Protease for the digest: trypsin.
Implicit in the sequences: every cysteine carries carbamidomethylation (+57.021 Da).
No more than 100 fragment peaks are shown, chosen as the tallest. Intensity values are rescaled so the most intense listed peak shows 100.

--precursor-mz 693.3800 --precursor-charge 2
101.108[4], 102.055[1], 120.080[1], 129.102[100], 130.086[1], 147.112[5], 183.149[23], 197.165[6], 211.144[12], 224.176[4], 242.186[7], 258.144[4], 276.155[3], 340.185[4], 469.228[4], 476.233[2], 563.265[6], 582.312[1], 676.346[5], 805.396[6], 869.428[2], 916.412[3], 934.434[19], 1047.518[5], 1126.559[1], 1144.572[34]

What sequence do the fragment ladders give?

Since the precursor at m/z 693.3800 has charge 2+, its neutral mass is 1384.745 Da.

y ladder from the C-terminus, baseline water + proton = 19.018:
y1 147.112: +128.094 = K
y2 276.155: +129.043 = E
y4 476.233: +200.078 = tentatively A + E, order unknown
y5 563.265: +87.032 = S
y6 676.346: +113.081 = L/I
y7 805.396: +129.050 = E
y8 934.434: +129.038 = E
y9 1047.518: +113.084 = L/I
y10 1144.572: +97.054 = P
Delta mass, final y ion to intact peptide (MH+): 241.18 = tentatively K + L/I, order unknown

So far the sequence reads <gap 241.18>PLEELS<gap 200.078>EK, with masses in place of the unread parts. L stands for leucine or isoleucine, which have the same mass.

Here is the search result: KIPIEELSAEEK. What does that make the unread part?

The gap of 241.18 is KI, calculated 241.179.
The gap of 200.078 is AE, calculated 200.080.
Whole peptide: calculated 1384.745 Da, measured 1384.745.

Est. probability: 99%
Peak labels:
m/z 129.102: y1-H2O
m/z 1144.572: y10
m/z 183.149: internal-IP-CO
m/z 934.434: y8
m/z 211.144: internal-IP
m/z 242.186: b2
m/z 563.265: y5
m/z 805.396: y7
m/z 1047.518: y9
m/z 147.112: y1
m/z 676.346: y6
m/z 101.108: a1
m/z 224.176: b2-H2O
m/z 340.185: internal-PIE
m/z 258.144: y2-H2O
m/z 469.228: internal-PIEE
m/z 276.155: y2
m/z 476.233: y4
m/z 130.086: y1-NH3
m/z 582.312: internal-PIEEL
m/z 1126.559: y10-H2O
m/z 102.055: imm(E)